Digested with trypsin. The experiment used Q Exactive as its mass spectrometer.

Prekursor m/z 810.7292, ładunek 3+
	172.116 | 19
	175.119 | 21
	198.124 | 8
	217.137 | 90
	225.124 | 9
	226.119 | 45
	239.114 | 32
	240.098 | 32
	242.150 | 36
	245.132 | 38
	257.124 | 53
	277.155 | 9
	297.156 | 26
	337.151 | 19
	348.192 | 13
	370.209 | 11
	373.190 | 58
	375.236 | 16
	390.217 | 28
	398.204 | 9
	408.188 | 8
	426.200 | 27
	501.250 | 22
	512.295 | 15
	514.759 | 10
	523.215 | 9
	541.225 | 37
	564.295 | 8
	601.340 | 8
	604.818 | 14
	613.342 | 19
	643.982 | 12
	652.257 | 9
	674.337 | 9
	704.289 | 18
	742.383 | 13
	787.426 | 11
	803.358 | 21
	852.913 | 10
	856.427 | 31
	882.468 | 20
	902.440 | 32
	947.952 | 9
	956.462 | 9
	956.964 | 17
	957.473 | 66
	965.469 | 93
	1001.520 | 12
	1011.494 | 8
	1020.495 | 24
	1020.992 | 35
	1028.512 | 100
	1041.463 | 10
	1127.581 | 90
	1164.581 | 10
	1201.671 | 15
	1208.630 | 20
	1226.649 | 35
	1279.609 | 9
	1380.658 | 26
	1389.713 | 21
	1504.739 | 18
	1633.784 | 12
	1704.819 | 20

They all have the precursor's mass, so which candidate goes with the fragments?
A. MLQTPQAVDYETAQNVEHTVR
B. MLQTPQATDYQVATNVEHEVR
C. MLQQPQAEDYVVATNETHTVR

Answer: C (MLQQPQAEDYVVATNETHTVR). b and y ions matched in the spectrum: 5 for A, 3 for B and 22 for C.

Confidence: 99%
Ion assignments: 1028.51 y9, 965.47 y17^2, 217.14 a2, 1127.58 y10, 957.47 y8, 373.19 b3, 257.12 internal-QQ, 226.12 internal-QP, 245.13 b2, 541.23 internal-PQAED, 242.15 internal-LQ, 1020.99 y18-NH3^2, 1226.65 y11, 239.11 internal-TH, 856.43 y7, 426.20 internal-PQAE, 297.16 internal-PQA, 1020.50 y18-H2O^2, 501.25 b4, 1389.71 y12, 175.12 y1, 1208.63 y11-H2O, 1704.82 y15, 613.34 y5, 1504.74 y13, 704.29 internal-PQAEDY, 956.96 y17-NH3^2, 375.24 y3, 512.30 y4, 604.82 y11-H2O^2, 742.38 y6, 1633.78 y14, 370.21 internal-LQQ, 1041.46 b9, 852.91 y15^2, 514.76 y9^2, 956.46 y17-H2O^2, 564.30 y10^2, 198.12 internal-QP-CO, 1011.49 y9-NH3